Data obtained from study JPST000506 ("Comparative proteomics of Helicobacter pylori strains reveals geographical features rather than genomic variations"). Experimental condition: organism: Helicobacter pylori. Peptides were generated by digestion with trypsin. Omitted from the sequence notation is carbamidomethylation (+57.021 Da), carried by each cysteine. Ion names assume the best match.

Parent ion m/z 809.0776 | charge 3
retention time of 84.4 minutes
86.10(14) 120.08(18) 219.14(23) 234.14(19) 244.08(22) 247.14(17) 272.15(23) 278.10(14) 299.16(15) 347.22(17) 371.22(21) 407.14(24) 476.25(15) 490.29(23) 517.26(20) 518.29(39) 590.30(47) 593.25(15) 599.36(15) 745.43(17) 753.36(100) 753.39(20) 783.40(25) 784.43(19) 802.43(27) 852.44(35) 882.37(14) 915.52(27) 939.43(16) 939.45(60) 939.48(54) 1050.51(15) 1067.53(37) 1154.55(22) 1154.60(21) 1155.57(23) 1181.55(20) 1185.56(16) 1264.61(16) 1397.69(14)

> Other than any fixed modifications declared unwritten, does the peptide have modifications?
None.

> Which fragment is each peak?
939.48 [y8], 590.30 [y5], 518.29 [b5], 1067.53 [y9], 852.44 [y7], 915.52 [b9], 802.43 [b8], 407.14 [YNE internal], 490.29 [a5], 219.14 [a2], 272.15 [TGL internal], 1154.55 [y10], 371.22 [TGLV internal], 1154.60 [y21-18(2+)], 753.39 [y6], 234.14 [y2], 784.43 [b8-18], 120.08 [immonium F], 745.43 [b7], 247.14 [b2], 347.22 [y3], 1264.61 [y11-18], 476.25 [y4], 599.36 [b6-18], 1050.51 [y9-17], 299.16 [QGI internal], 1397.69 [y12], 86.10 [immonium L/I]

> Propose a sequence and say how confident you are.
VFTGLVQGIIDQSQSVYNELSK (almost certain)

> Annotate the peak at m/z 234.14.
Assignment for m/z 234.14: y2, i.e. the last 2 residues (SK), charge 1+.

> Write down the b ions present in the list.
b2, b5, b7, b8 and b9.